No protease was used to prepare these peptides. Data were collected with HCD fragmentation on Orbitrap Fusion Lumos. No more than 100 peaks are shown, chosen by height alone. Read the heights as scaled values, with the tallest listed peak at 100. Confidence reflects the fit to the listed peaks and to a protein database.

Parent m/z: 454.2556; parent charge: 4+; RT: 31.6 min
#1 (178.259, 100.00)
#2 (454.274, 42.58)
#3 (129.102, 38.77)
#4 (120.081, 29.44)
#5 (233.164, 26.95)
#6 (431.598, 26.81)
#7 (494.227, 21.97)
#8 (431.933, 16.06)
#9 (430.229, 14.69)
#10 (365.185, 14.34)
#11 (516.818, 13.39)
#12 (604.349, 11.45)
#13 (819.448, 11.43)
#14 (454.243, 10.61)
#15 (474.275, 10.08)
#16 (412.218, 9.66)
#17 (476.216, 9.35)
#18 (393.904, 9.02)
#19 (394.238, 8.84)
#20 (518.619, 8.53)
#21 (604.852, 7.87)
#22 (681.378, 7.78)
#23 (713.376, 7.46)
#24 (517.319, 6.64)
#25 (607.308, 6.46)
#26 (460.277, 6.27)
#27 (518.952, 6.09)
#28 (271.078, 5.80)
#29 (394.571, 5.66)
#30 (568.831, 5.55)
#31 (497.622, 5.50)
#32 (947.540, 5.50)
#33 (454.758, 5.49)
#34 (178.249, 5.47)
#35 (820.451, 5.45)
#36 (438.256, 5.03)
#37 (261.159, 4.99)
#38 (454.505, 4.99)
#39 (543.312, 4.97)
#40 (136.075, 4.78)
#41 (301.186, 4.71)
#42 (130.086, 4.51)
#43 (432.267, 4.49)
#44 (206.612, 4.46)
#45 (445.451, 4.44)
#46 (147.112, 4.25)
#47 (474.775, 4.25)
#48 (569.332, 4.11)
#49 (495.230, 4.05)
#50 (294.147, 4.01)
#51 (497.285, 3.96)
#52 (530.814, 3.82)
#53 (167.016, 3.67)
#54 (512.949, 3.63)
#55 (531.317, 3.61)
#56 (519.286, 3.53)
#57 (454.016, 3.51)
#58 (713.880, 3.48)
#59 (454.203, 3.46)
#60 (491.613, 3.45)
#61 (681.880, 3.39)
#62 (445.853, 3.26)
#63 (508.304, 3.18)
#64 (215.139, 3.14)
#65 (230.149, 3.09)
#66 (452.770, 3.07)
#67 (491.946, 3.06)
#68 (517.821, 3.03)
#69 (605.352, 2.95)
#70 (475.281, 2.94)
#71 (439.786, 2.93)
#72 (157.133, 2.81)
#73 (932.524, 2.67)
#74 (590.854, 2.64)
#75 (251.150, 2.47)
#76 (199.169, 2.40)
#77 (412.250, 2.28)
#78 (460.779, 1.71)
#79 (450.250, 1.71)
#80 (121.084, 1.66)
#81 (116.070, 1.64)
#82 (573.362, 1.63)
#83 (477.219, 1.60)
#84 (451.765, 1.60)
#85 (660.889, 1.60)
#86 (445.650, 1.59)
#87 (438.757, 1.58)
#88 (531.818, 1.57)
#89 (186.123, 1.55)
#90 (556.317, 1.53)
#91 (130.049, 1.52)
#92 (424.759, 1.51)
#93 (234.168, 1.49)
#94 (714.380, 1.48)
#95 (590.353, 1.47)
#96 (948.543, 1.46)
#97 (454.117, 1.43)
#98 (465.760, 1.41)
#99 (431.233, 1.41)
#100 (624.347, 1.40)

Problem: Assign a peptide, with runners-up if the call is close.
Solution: FIKGYTRKAAALEAM(ox)K
Reliability: near certain, 99%

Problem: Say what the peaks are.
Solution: 120.08: imm(F); 121.08: imm(F)+i; 129.10: y1-H2O; 130.09: y1-NH3; 136.08: imm(Y); 147.11: y1; 186.12: b3-H2O²⁺; 230.15: y2-CH4SO; 233.16: a2; 234.17: a2+i; 261.16: b2; 294.15: y2; 301.19: y3-CH4SO; 365.19: y3; 430.23: y4-CH4SO; 431.23: y4-CH4SO+i; 438.26: precursor-CH4SO⁴⁺; 465.76: y9-H2O²⁺; 476.22: y4-H2O; 477.22: y4-H2O+i; 494.23: y4; 495.23: y4+i; 518.62: y14³⁺; 518.95: y14³⁺+i; 519.29: y14³⁺+2i; 543.31: y5-CH4SO; 556.32: y15³⁺; 568.83: b10²⁺; 569.33: b10²⁺+i; 604.35: b11²⁺; 604.85: b11²⁺+i; 605.35: b11²⁺+2i; 607.31: y5; 660.89: b12²⁺; 681.38: y13-CH4SO²⁺; 681.88: y13-CH4SO²⁺+i; 713.38: y13²⁺; 713.88: y13²⁺+i; 714.38: y13²⁺+2i

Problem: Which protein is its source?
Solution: Stress-induced-phosphoprotein 1 (STIP1, P31948), residues 427 to 442.

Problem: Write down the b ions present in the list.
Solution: b2, b10, b11 and b12.

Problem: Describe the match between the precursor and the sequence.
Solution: The m/z calculates to 454.2553, so the error is +0.7 ppm.

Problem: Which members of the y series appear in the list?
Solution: y1, y2, y3, y4, y5, y13, y14 and y15.